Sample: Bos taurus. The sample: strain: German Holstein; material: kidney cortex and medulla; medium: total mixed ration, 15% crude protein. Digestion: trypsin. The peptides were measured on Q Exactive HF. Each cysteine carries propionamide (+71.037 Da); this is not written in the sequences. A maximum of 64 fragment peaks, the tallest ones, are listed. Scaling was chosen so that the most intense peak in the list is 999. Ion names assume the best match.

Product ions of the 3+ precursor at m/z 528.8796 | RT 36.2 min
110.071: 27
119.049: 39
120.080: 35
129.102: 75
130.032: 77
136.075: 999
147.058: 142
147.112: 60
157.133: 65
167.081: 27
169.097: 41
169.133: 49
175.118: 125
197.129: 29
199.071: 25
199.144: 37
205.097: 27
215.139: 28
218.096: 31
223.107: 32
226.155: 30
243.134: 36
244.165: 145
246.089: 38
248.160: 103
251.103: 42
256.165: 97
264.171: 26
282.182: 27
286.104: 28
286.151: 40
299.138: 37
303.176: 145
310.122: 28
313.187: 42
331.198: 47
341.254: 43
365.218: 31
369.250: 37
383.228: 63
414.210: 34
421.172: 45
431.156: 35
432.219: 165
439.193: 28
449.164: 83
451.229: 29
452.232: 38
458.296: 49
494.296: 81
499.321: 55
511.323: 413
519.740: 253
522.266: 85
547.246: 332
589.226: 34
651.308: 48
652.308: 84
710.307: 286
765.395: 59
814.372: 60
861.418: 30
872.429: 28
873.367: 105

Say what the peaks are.
175.118 → y1
303.176 → y2
432.219 → y3
547.246 → y4
710.307 → y5
873.367 → y6
286.151 → y2-NH3
414.210 → y3-H2O
199.071 → b2-H2O
286.104 → b3-H2O
449.164 → b4-H2O
218.096 → AC-CO internal
223.107 → SY-CO internal
246.089 → AC internal
251.103 → SY internal
136.075 → Imm-Y

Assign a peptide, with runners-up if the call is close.
ESSYACYYDEQR
Estimated confidence: 99%
Other candidates: none found

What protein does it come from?
Legumain (LGMN, Q95M12), residues 214 to 225.

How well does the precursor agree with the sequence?
A theoretical m/z of 528.8806 puts the error at -1.8 ppm.

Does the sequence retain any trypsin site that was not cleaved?
None present.

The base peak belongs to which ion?
That peak, m/z 136.075, is Imm-Y: the immonium ion of tyrosine.